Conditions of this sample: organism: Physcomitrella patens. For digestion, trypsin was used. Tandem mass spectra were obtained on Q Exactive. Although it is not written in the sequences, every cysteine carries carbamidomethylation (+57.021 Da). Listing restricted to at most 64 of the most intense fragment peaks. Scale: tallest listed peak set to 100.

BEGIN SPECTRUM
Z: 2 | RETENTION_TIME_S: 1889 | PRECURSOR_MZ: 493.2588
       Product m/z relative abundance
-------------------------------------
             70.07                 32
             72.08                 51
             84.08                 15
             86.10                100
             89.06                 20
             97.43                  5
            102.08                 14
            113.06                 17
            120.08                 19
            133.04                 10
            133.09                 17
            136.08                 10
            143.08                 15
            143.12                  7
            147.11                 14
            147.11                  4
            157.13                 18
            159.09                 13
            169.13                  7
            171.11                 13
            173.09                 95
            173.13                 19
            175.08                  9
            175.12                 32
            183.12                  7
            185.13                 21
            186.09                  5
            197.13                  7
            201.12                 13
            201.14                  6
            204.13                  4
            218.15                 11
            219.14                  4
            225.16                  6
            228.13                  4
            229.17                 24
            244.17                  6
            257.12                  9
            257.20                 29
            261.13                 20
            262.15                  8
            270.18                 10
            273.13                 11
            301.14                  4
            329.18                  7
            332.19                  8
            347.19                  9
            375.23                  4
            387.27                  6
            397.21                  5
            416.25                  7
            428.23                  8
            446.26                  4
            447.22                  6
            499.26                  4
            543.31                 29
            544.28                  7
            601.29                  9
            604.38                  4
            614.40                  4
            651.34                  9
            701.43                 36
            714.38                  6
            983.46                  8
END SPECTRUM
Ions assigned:
- y1, 147.11
- y2, 218.15
- y3, 347.19
- y4, 446.26
- y5, 543.31
- b2, 143.08
- b3, 257.12
- y2-NH3, 201.12
- y3-H2O, 329.18
- int(PVEA), 397.21
- imm P, 70.07
- imm V, 72.08
- imm K-NH3, 84.08
- imm W, 159.09
Match: AANWPVEAK
Confidence: almost certain, 99%
PTMs: none; Formula: C45H68N12O13; Monoisotopic mass: 984.5029 Da; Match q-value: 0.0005; Neutral mass: 984.503 Da